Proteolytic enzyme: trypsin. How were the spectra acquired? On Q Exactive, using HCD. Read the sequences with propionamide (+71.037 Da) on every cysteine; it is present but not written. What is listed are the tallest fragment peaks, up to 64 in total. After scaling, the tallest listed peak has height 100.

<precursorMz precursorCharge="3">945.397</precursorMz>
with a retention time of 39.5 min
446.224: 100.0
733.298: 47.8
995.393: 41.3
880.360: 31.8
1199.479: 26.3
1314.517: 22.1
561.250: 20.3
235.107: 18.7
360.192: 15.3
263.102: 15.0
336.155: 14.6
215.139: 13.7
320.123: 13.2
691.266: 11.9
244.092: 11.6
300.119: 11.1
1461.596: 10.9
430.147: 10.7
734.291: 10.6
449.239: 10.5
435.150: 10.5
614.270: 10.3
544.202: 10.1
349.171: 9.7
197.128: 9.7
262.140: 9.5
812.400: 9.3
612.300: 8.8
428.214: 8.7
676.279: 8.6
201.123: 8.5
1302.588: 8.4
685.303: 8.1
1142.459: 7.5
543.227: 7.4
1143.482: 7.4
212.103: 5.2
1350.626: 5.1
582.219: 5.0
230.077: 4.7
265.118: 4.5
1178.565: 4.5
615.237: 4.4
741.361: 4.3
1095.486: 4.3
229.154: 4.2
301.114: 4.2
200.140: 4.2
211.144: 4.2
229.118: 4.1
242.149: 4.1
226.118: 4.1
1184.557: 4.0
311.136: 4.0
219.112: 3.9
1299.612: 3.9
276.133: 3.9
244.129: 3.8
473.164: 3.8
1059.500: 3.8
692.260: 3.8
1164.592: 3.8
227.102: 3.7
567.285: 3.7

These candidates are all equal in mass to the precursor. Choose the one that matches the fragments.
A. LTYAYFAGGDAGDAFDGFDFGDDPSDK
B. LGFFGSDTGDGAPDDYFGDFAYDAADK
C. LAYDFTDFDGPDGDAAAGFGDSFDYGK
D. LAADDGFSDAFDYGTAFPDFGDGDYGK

A, namely LTYAYFAGGDAGDAFDGFDFGDDPSDK. Series b and y, matched ions: 15 for A, 1 for B, 0 for C and 0 for D.

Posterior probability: 99%
Annotated peaks: y2 (262.14), y3 (349.17), y4 (446.22), y5 (561.25), y6 (676.28), y7 (733.30), y8 (880.36), y9 (995.39), y10 (1142.46), y11 (1199.48), y12 (1314.52), y13 (1461.60), b2 (215.14), b4 (449.24), b5 (612.30), y2-H2O (244.13), y4-H2O (428.21), b2-H2O (197.13), b3-H2O (360.19), b6-H2O (741.36), b7-H2O (812.40), int(FA) (219.11), int(GGD) (230.08), int(YA) (235.11), int(GDA) (244.09), int(FD) (263.10), int(TY) (265.12), int(FAG) (276.13), int(DPS) (300.12), int(AGGD) (301.11), int(YF) (311.14), int(FDG) (320.12), int(TYA) (336.16), int(DGFD) (435.15)